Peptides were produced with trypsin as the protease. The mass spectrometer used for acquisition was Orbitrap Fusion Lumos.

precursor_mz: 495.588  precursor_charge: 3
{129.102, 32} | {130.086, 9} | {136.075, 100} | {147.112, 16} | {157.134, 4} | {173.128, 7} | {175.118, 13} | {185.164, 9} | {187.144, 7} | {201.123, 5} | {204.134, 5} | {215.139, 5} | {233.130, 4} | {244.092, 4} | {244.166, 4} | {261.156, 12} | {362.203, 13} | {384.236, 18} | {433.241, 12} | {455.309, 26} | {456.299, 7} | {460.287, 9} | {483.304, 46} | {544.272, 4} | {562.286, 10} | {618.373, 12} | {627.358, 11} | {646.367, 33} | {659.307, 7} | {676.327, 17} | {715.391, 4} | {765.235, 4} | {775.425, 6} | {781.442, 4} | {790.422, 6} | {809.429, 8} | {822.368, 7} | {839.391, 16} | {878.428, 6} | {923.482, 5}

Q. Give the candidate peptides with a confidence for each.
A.
1. RINVYYNEATGGK, secure, 99%

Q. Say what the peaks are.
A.
129.10: y1-H2O+
130.09: y1-NH3+
136.08: imm(Y)
147.11: y1+
204.13: y2+
244.09: internal NE
261.16: y3+
362.20: y4+
384.24: b3+
433.24: y5+
455.31: a4+
483.30: b4+
544.27: y6-H2O+
562.29: y6+
618.37: a5+
646.37: b5+
676.33: y7+
781.44: a6+
809.43: b6+
822.37: y8-NH3+
839.39: y8+
923.48: b7+

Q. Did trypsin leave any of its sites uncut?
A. After R1; 1 in total.

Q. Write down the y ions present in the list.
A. y1, y2, y3, y4, y5, y6, y7 and y8.

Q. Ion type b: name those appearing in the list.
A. b3, b4, b5, b6 and b7.

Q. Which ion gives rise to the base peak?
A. m/z 136.075 is labelled imm(Y), which refers to the immonium ion of tyrosine.